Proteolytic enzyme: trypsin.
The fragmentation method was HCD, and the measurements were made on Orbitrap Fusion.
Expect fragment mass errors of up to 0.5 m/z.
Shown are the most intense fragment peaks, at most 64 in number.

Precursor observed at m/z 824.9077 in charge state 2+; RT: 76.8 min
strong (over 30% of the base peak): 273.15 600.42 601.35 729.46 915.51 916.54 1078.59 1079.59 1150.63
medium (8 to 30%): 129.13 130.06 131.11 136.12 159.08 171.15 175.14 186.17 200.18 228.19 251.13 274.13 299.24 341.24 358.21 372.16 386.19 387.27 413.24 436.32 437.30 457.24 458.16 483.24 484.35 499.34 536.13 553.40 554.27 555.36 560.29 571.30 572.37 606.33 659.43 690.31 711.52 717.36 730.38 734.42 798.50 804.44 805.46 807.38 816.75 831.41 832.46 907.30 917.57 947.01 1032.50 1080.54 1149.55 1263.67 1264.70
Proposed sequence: SANINAYWEPNTLR
Certainty: low
Also possible: SANLNAYWEPNTLR (low)
Mass alone cannot separate the I and L versions.
Fragment matches, assuming the first: 915.51: y7, 600.42: y5, 916.54: y7 iso1, 1078.59: y8, 729.46: y6, 273.15: b3, 601.35: y5 iso1, 1149.55: y9, 386.19: b4, 730.38: y6 iso1, 571.30: b6, 1263.67: y10, 554.27: b6-NH3, 1264.70: y10 iso1, 136.12: immonium Y, 734.42: b7, 175.14: y1, 358.21: a4, 1032.50: b9-NH3, 483.24: b5-NH3, 717.36: b7-NH3, 553.40: b6-H2O